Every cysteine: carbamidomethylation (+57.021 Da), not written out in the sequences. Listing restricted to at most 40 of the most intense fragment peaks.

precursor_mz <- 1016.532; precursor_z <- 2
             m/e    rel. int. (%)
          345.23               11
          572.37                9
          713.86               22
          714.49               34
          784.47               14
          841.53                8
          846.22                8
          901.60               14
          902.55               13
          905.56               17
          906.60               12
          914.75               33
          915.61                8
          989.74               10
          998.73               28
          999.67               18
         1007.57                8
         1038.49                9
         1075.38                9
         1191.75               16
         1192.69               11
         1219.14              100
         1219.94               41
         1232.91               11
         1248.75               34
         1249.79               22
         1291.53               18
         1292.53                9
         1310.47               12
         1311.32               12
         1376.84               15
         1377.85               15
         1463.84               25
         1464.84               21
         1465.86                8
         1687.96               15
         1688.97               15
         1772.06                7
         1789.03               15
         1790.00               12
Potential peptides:
* DLIGAVSGAGGTQSFVNLTPK 99%
Modified residues: none; Formula: C89H146N24O30; Calculated mass: 2031.0637 Da; From protein: Peptidase M11 gametolysin domain-containing protein (CHLRE_06g278164v5, A0A2K3DP22); Organism: Chlamydomonas reinhardtii; Precursor neutral mass: 2031.049 Da; Order not shown by the fragments: D1-I3, G4-V6, G8-A9, G11-Q13, S14-V16, N17-L18, P20-K21
Peak annotations: 345.23 [y3], 572.37 [y5], 784.47 [b9], 841.53 [b10], 846.22 [y18^2], 905.56 [y8], 906.60 [y8+i], 1007.57 [precursor-H2O^2], 1191.75 [y11], 1192.69 [y11+i], 1248.75 [y12], 1249.79 [y12+i], 1376.84 [y14], 1377.85 [y14+i], 1463.84 [y15], 1464.84 [y15+i], 1687.96 [b18], 1688.97 [b18+i], 1772.06 [b19-NH3], 1789.03 [b19], 1790.00 [b19+i]

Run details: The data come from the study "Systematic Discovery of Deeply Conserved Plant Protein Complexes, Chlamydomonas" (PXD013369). The sample derives from Chlamydomonas reinhardtii. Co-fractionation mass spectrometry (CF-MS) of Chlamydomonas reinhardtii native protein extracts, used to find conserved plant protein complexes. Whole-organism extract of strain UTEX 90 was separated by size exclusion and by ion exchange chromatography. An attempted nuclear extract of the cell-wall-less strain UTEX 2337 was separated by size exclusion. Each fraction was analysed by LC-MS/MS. Sample details: run type: fraction series; strain: UTEX 2337 (cell wall-less); material: whole cells; extract: nuclear extract (CelLytic PN kit); method: size exclusion fractionation (BioSep-SEC-s4000), Orbitrap Fusion; fraction: 34. The peptides come from proteins digested with trypsin. Fragment m/z values are accurate only to about 0.5.